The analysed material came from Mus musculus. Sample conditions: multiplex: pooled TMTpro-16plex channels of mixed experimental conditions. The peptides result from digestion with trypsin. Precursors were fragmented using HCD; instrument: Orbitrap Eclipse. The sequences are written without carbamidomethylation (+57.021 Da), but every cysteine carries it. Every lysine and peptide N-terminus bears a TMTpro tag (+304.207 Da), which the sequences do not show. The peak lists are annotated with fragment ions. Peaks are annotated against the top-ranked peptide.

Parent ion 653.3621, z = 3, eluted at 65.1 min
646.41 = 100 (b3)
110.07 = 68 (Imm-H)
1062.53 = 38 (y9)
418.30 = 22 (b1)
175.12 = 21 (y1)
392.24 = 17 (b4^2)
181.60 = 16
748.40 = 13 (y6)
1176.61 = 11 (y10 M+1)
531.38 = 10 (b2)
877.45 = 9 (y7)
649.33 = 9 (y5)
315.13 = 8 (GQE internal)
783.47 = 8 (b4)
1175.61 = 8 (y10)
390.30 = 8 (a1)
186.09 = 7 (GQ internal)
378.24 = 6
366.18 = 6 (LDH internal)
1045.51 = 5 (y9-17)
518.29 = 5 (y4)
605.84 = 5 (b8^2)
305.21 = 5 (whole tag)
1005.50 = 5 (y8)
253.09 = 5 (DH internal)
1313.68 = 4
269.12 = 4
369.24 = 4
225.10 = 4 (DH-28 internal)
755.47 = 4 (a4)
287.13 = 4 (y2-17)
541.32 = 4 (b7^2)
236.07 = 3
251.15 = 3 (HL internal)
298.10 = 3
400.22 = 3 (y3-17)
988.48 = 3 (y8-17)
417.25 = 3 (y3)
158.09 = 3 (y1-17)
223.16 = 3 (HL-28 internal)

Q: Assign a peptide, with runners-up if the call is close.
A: {"ILDHLGQEVMTLER": "99%"}

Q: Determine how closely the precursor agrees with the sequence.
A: By calculation the m/z is 653.3615, which means an error of +0.9 ppm.

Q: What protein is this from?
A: Phospholipid scramblase 2 (Plscr2, Q9DCW2), residues 162 to 175.

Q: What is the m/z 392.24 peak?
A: The identity of the m/z 392.24 peak is b4^2: the first 4 residues (ILDH), charge 2+.